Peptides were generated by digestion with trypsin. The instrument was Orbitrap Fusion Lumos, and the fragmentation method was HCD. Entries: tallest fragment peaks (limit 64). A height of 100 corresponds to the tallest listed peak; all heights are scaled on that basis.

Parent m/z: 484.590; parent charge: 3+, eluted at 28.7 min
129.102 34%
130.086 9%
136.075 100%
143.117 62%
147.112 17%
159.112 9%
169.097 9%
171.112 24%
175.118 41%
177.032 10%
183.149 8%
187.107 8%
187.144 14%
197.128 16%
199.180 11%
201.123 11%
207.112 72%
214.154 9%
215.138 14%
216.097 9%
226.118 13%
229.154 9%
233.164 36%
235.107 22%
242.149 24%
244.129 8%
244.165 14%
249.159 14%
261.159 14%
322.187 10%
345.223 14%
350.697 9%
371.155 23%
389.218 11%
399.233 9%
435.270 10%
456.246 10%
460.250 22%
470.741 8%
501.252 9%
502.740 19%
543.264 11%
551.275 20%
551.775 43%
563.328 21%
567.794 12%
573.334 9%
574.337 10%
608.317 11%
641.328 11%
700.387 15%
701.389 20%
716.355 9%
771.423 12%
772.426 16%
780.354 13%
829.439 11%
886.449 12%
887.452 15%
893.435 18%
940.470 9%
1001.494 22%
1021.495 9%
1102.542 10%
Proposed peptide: AVFLQLNEDKM(ox)K
Confidence: firm
Intensity explained: 22% | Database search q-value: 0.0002 | Order not shown by the fragments: A1-V2, N7-M11
Identified fragments: 147.112 (y1), 780.354 (y6), 893.435 (y7), 1021.495 (y8), 567.794 (y9(2+)), 641.328 (y10(2+)), 171.112 (b2), 129.102 (y1-18), 130.086 (y1-17), 716.355 (y6-64), 829.439 (y7-64), 502.740 (y8-17(2+)), 143.117 (a2)